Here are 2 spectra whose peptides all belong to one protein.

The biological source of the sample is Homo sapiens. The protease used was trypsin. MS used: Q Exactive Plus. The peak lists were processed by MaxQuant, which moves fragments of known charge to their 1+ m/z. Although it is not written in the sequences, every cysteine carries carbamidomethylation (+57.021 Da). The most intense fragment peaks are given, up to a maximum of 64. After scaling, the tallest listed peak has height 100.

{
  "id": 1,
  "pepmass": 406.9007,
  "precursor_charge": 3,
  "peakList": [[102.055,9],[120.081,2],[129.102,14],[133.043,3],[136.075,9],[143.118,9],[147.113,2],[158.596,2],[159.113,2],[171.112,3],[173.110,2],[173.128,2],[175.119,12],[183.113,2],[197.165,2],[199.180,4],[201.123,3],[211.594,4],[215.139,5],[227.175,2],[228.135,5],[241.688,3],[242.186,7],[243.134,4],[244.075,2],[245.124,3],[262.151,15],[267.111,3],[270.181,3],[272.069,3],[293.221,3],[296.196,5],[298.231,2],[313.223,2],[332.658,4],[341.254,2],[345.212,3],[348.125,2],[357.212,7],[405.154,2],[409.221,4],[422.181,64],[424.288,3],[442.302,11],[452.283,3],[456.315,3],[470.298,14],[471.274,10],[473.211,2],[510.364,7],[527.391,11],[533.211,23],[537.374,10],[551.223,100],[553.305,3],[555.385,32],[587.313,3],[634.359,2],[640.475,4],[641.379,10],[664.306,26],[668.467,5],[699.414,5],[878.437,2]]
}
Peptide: LKVTLLECSR
Probability correct: 99%
Ion assignments:
E immonium	102.055
C(cam) immonium	133.043
internal VT-CO	173.128
y1	175.119
internal VT-H2O	183.113
internal LL-CO	199.180
internal VT	201.123
y3^2	211.594
internal TL	215.139
internal LL	227.175
b2	242.186
internal LE	243.134
y2-NH3	245.124
y2	262.151
y4-H2O^2	267.111
y5^2	332.658
b3	341.254
y3-NH3	405.154
y3	422.181
b4-H2O	424.288
b4	442.302
a5	527.391
y4-H2O	533.211
b5-H2O	537.374
y4	551.223
y9^2	553.305
b5	555.385
a6	640.475
y5	664.306
b6	668.467
y7	878.437

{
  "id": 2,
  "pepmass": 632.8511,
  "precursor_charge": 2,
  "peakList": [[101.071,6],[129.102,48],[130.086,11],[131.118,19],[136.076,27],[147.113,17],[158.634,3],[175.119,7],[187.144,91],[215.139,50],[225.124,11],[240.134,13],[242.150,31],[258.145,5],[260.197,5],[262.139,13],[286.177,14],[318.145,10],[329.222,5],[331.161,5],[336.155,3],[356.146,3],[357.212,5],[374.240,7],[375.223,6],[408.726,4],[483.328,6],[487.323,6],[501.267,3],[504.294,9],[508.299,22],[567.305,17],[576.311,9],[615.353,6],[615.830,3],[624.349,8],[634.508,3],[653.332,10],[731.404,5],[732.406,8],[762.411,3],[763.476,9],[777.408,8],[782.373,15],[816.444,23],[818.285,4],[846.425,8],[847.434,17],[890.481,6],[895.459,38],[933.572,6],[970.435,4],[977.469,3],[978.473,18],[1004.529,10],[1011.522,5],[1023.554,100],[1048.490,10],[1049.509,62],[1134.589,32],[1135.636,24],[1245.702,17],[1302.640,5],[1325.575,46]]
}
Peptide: IQKLEFMLDK
Probability correct: 99%
Ion assignments:
Q immonium	101.071
y1-H2O	129.102
y1-NH3	130.086
y1	147.113
b2-NH3	225.124
b2	242.150
y2	262.139
y3-H2O	357.212
y3	375.223
b4	483.328
y9-H2O^2	567.305
y9^2	576.311
y5	653.332
y6	782.373
b7	890.481
y7	895.459
y8	1023.554
y9-NH3	1134.589

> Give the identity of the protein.
PDZ domain-containing protein 8 (PDZD8, Q8NEN9).

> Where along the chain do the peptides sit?
LKVTLLECSR (323-332), IQKLEFMLDK (1033-1042).

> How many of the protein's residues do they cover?
Covered residues: 20/1154 (2%).